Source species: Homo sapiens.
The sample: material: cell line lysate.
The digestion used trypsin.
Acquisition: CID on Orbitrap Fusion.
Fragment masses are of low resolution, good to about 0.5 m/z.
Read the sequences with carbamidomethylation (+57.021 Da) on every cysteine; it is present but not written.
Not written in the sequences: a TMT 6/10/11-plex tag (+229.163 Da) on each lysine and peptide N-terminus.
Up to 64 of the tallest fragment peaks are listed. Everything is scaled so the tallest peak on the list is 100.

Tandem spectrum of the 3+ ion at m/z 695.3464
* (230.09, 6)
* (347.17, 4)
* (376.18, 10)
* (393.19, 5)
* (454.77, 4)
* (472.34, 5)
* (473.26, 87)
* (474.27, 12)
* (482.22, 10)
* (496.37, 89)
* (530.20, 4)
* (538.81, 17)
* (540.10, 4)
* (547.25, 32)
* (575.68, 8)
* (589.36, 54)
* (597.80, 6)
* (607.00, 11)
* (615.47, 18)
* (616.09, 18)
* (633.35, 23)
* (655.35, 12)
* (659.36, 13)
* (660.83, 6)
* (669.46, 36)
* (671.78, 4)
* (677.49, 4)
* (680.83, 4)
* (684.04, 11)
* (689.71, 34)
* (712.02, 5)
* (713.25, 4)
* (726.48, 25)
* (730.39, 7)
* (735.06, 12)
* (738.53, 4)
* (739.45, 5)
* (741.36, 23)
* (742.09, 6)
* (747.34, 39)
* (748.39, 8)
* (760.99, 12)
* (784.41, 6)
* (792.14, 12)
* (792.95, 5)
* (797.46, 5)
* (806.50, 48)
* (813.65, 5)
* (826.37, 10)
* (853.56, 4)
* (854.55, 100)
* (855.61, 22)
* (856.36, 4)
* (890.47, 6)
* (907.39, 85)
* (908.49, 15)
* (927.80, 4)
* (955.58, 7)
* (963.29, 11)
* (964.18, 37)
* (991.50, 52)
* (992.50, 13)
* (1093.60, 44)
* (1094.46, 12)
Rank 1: YFSNIHWCNCPK, 0.99
PTMs: only the fixed ones
Chemical formula: C89[13C]8H140N22[15N]2O23S2
Theoretical neutral mass: 2083.0174 Da
Precursor mass error: +0.0 ppm
Share of listed intensity explained: 73%
Source protein: Urokinase-type plasminogen activator (PLAU, P00749)
Protein positions: 44-55
Neutral mass: 2083.017 Da
Interpreted peaks:
y1: 376.18
b1: 393.19
y2: 473.26
y2 M+1: 474.27
b6^2: 496.37
y6^2: 547.25
b7^2: 589.36
y7^2: 616.09
y3: 633.35
b8^2: 669.46
precursor-H2O^3: 689.71
b9^2: 726.48
y4-NH3: 730.39
b4: 741.36
y4: 747.34
y4 M+1: 748.39
b10-H2O^2: 797.46
b10^2: 806.50
b5 or b11^2: 854.55
y5-NH3: 890.47
y5: 907.39
y5 M+1: 908.49
b6: 991.50
b6 M+1: 992.50
y6: 1093.60
y6 M+1: 1094.46